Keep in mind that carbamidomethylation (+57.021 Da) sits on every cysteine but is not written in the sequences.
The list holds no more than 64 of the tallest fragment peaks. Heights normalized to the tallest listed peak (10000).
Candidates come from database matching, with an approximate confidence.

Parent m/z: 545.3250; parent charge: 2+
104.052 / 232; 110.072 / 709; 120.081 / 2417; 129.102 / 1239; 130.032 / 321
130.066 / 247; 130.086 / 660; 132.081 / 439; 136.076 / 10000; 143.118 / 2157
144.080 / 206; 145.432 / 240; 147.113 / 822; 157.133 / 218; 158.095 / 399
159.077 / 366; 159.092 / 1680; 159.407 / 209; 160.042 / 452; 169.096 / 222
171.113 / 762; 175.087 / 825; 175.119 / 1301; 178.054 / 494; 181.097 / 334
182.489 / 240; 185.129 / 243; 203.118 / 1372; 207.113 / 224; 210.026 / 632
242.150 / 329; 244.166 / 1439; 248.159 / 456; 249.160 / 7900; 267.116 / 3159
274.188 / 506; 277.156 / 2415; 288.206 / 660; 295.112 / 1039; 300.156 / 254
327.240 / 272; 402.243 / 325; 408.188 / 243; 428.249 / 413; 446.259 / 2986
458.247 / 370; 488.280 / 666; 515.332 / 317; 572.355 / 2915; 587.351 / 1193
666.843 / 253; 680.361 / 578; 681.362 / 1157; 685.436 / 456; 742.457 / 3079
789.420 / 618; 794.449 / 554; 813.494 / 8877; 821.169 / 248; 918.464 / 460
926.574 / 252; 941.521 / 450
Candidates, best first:
#1 YLAGLGIQVR	99%
Modified residues: none; Matched intensity: 57%; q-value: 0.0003; Observed mass: 1088.635 Da
Labelled peaks:
mz,ion
136.076,imm. Y
813.494,y8
249.160,a2
742.457,y7
572.355,y5
277.156,b2
143.118,internal-GL-CO
175.119,y1
171.113,internal-GL
274.188,y2
685.436,y6
158.095,y1-NH3
242.150,internal-IQ
402.243,y3
515.332,y4
926.574,y9
185.129,internal-LA
157.133,internal-LA-CO

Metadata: enzyme=trypsin. These spectra were measured on Orbitrap Fusion. Fragments with a clear isotope pattern were recalculated as singly charged ions.